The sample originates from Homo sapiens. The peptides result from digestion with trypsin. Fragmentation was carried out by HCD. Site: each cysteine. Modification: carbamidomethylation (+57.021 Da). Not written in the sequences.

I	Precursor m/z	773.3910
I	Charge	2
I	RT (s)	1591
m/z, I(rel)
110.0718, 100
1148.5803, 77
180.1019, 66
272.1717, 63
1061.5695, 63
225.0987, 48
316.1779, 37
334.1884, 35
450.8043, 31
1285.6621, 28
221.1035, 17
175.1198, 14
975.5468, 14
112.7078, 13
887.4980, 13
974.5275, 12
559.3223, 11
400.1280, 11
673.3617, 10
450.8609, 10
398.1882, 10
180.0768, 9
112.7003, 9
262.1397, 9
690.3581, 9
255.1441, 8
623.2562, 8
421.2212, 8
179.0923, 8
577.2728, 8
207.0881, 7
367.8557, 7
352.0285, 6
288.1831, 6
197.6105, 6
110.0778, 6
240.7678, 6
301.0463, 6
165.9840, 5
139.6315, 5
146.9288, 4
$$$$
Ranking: {"LM(ox)HSSSLTNSSIPR": "99%"}
Formula: C63H108N20O23S
Monoisotopic mass: 1544.7617 Da
Mass error: +3.7 ppm
Backbone bonds with an ion: 9 of 13
Protein: 3',5'-cyclic-AMP phosphodiesterase 4D (PDE4D, Q08499)
Position in protein: 370-383
Taxon: Homo sapiens
Measured neutral mass: 1544.767 Da
Order not shown by the fragments: L1-M2, L7-T8, S10-I12
Annotated peaks:
  110.07 imm. H
  175.12 y1
  207.09 int. HS-H2O
  225.10 int. HS
  255.14 y2-NH3
  272.17 y2
  334.19 b3-CH4SO
  398.19 b3
  421.22 b4-CH4SO
  559.32 y5
  673.36 y6
  887.50 y8
  974.53 y9
  1061.57 y10
  1148.58 y11
  1285.66 y12